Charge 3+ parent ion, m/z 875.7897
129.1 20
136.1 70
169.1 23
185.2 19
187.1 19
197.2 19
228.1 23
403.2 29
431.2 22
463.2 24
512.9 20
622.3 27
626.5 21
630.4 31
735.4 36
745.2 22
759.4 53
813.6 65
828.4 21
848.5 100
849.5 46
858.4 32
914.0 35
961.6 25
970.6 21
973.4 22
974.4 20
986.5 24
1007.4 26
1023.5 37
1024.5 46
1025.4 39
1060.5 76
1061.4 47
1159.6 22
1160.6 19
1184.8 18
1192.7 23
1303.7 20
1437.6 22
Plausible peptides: {"ANHADILLLNLDYVSDVEVINER": "near certain"}
Calculated monoisotopic mass: 2624.3446 Da
Error: +1.0 ppm
Explained intensity: 52%
Assigned peaks:
y5	630.4
y6 +E	759.4
y7 +V	858.4
y8 +D	973.4
y9 +S	1060.5
y10 +V	1159.6
y12 +DY	1437.6
b6	622.3
b7 +L	735.4
b8 +L	848.5
b9 +L	961.6
b12 +NLD	1303.7
b2-NH3	169.1
imm. Y	136.1
b8 M+1	849.5
y9 M+1	1061.4
y10 M+1	1160.6

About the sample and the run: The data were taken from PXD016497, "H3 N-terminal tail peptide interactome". The material is from Xenopus laevis. Experimental condition: material: egg extract; extract: biotinylated H3.3 N-terminal tail peptide pull-down, streptavidin beads. Peptides were generated by digestion with trypsin. The mass spectrometer used was Orbitrap Fusion, with HCD as the fragmentation method. Expect fragment mass errors of up to 0.5 m/z.